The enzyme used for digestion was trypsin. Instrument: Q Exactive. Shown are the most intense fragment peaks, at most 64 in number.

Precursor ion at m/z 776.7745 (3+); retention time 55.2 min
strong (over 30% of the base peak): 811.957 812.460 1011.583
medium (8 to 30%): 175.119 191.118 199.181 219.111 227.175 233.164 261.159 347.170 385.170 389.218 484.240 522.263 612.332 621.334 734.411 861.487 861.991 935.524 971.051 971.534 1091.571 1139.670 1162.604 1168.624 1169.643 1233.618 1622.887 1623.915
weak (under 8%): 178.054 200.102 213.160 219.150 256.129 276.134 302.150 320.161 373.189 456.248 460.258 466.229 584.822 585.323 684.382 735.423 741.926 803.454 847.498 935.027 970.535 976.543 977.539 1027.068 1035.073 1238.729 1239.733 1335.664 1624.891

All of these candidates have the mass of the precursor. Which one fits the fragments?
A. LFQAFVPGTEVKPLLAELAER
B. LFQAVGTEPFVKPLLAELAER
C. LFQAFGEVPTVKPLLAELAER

A, sequence LFQAFVPGTEVKPLLAELAER. Matched b and y ions stand at 14 for A, 11 for B and 11 for C.

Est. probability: 99%
Ion assignments:
m/z 175.119: y1
m/z 199.181: int. LL-CO
m/z 200.102: int. QA
m/z 227.175: int. LL
m/z 233.164: a2
m/z 256.129: int. PGT
m/z 261.159: b2
m/z 276.134: int. FQ
m/z 347.170: int. FQA
m/z 385.170: int. PGTE
m/z 389.218: b3
m/z 460.258: b4
m/z 484.240: int. PGTEV
m/z 612.332: int. PGTEVK
m/z 803.454: b7
m/z 811.957: y15++
m/z 812.460: b15-NH3++
m/z 847.498: b16-H2O++
m/z 861.487: y16++
m/z 861.991: y16++ iso1
m/z 935.027: y17++
m/z 970.535: y18++
m/z 977.539: b18++
m/z 1011.583: y9
m/z 1139.670: y10
m/z 1238.729: y11
m/z 1239.733: y11 iso1
m/z 1622.887: y15
m/z 1623.915: b15-NH3
Probable second peptide in the scan: FATAADELLVAFER, 2+, precursor 776.90. Ions: b2 219.111, b3 320.161, y4 522.263, y5 621.334, y8 976.543, y9 1091.571, y10 1162.604